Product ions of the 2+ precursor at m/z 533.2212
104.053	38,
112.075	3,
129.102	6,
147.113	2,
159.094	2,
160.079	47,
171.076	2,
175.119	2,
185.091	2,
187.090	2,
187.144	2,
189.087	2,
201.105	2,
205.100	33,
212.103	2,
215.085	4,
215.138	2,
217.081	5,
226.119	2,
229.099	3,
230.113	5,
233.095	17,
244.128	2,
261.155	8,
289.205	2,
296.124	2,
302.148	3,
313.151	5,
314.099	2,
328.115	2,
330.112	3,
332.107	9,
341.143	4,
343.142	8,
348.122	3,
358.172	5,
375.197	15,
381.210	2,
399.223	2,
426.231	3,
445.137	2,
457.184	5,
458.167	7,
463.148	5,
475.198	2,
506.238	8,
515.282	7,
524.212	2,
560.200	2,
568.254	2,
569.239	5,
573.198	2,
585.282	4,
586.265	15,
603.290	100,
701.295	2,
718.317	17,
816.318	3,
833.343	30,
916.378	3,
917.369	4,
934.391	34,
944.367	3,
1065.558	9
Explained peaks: y1 = 147.113, y2 = 261.155, y3 = 375.197, y4 = 506.238, y5 = 603.290, y5^2 = 302.148, y6 = 718.317, y7 = 833.343, y8 = 934.391, b2 = 233.095, b3 = 348.122, b4 = 463.148, b5 = 560.200, y1-H2O = 129.102, y2-NH3 = 244.128, y3-NH3 = 358.172, y5-NH3 = 586.265, y6-NH3 = 701.295, y7-NH3 = 816.318, y8-H2O = 916.378, y8-NH3 = 917.369, b2-H2O = 215.085, b3-H2O = 330.112, b4-H2O = 445.137, a2 = 205.100, prec-H2O^2 = 524.212, internal TD-CO = 189.087, internal PM-CO = 201.105, internal TD = 217.081, internal PM = 229.099, internal TDD-H2O = 314.099, internal DDP = 328.115, internal TDD = 332.107, internal PMN = 343.142, internal PMNN = 457.184, internal DPMN = 458.167, immonium M = 104.053
Match: MTDDPMNNK (99%)
Modified residues: none | Formula: C41H68N12O17S2 | Monoisotopic mass: 1064.4267 Da | Intensity explained: 76% | Residues the ladder does not order: none

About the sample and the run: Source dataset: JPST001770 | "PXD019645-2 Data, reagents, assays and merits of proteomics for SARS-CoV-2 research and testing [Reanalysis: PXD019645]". Digestion enzyme: trypsin. Analysis was carried out on Orbitrap Fusion Lumos.